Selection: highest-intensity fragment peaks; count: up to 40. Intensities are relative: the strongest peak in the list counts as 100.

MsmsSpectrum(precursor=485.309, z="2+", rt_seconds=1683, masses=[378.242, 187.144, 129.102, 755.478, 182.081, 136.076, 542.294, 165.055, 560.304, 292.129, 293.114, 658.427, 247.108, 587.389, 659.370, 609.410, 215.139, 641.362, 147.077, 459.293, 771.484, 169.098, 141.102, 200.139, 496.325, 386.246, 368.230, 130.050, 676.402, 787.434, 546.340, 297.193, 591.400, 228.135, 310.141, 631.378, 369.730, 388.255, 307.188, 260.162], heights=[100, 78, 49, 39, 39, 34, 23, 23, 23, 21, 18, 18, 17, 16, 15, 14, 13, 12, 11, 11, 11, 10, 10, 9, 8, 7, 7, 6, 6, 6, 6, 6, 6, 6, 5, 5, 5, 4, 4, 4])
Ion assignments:
147.077  y1 +Q
260.162  y2 +I
388.255  y3 +K
459.293  y4 +A
587.389  y5 +K
658.427  y6 +A
755.478  y7 +P
378.242  y7++
215.139  b2 +TL
130.050  y1-NH3
369.730  y7-NH3++
187.144  a2
141.102  internal-PA-CO
169.098  internal-PA
200.139  internal-AK
297.193  internal-PAK
368.230  internal-PAKA
496.325  internal-PAKAK
609.410  internal-PAKAKI
Matches:
#1 TLPAKAKIQ, probability 99%
Formula: C44H80N12O12
Calculated monoisotopic mass: 968.6019 Da
Explained intensity: 52%
Backbone bonds with an ion: 7 of 8
Residues whose order the peaks leave open: T1-L2

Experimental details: The digest was prepared with Asp-N. Spectra were acquired by HCD fragmentation; the instrument was Orbitrap Exploris 480.